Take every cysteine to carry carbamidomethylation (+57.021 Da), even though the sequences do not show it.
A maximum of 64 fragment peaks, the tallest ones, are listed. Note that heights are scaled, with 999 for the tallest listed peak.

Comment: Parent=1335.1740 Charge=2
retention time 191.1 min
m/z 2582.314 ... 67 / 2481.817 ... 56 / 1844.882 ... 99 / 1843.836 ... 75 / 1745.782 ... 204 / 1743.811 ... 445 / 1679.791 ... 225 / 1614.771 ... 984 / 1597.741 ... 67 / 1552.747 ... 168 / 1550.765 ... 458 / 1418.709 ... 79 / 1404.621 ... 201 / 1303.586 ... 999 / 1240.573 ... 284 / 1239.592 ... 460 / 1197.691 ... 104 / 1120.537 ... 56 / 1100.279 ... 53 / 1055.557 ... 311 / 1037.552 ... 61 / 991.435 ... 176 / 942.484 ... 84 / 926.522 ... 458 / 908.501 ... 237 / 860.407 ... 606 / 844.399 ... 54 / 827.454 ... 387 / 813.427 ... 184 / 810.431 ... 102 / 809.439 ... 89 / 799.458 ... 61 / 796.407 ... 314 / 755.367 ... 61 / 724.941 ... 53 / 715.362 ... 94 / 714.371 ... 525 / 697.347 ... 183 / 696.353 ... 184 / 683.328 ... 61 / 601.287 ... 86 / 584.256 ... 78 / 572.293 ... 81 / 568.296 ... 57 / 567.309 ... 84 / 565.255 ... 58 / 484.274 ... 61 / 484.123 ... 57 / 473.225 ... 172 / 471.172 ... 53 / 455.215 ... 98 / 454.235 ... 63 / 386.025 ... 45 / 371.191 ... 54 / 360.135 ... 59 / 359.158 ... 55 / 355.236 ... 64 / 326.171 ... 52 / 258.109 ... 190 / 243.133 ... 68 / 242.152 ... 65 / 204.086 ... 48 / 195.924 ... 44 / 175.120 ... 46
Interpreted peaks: 175.120 = y1+ +R | 860.407 = y7+ | 991.435 = y8+ +M | 1303.586 = y12+ | 1404.621 = y13+ +T | 1614.771 = y15+ +PL | 1743.811 = y16+ +E | 355.236 = b3+ +LLQ | 484.274 = b4+ +E | 714.371 = b6+ +TE | 827.454 = b7+ +L | 926.522 = b8+ +V | 1055.557 = b9+ +E | 796.407 = y7-CH4SO+ | 1239.592 = y12-CH4SO+ | 1550.765 = y15-CH4SO+ | 1597.741 = y15-NH3+ | 567.309 = b5-H2O+ | 568.296 = b5-NH3+ | 696.353 = b6-H2O+ | 697.347 = b6-NH3+ | 809.439 = b7-H2O+ | 810.431 = b7-NH3+ | 908.501 = b8-H2O+ | 1037.552 = b9-H2O+ | 799.458 = a7+ | 242.152 = int. LQ | 243.133 = int. EL | 258.109 = int. QE | 326.171 = int. VEP | 359.158 = int. QET | 371.191 = int. LQE | 473.225 = int. ETEL
Peptide call: LLQETELVEPLTPSGAMPNQAQM(+15.99)R (0.90)
Formula: C113H189N31O39S2
Theoretical neutral mass: 2668.3200 Da
Precursor error: +5.0 ppm
Share of listed intensity explained: 75%
Cleavages seen: 11 of 23
Species: Homo sapiens
Neutral mass: 2668.333 Da
Residues whose order the peaks leave open: L1-Q3, T5-E6, P10-L11, P13-A16, P18-M23

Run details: The sample analysed here came from Homo sapiens. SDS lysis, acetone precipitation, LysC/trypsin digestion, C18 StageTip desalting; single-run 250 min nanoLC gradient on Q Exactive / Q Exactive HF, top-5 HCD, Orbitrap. Sample details: material: cell line; strain: SKOV3IP1. The peptides result from digestion with trypsin. The peptide ions were fragmented by HCD.